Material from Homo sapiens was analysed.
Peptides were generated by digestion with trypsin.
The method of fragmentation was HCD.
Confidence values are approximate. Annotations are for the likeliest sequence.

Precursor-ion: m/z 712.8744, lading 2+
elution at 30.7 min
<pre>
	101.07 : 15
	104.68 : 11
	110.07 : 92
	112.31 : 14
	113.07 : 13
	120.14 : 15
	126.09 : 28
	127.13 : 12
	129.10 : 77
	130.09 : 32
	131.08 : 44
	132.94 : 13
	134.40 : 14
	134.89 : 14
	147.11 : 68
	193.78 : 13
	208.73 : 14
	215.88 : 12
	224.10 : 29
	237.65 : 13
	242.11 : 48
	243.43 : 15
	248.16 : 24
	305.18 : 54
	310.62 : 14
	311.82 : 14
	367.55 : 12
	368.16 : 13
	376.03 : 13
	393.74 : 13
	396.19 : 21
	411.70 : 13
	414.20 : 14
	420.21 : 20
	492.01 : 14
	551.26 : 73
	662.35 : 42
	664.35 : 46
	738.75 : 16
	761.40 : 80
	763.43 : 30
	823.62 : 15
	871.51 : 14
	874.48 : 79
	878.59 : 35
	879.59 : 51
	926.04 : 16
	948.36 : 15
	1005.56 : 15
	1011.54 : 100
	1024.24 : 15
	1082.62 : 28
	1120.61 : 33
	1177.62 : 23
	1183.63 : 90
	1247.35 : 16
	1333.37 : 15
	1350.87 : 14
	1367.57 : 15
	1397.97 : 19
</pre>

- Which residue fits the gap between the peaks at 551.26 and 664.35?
  The observed gap, 113.09, agrees with the residue mass of leucine or isoleucine (L/I), 113.08.

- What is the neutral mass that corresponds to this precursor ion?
  The neutral mass is 1423.734 Da, from (m/z − 1.00728) × 2.

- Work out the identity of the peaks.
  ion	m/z
y1 +K	147.11
y2 +T	248.16
y3 +G	305.18
y4 +D	420.21
y6 +LE	662.35
y7 +V	761.40
y8 +I	874.48
y9 +H	1011.54
y11 +TA	1183.63
b2 +[Acetyl]-AQ	242.11
b4 +TA	414.20
b5 +H	551.26
b6 +I	664.35
y1-H2O	129.10
y1-NH3	130.09
b2-H2O	224.10
b4-H2O	396.19
immonium Q	101.07
immonium H	110.07

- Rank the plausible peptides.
  [Acetyl]-AQTAHIVLEDGTK
Match confidence: almost certain, 99%
Also possible: -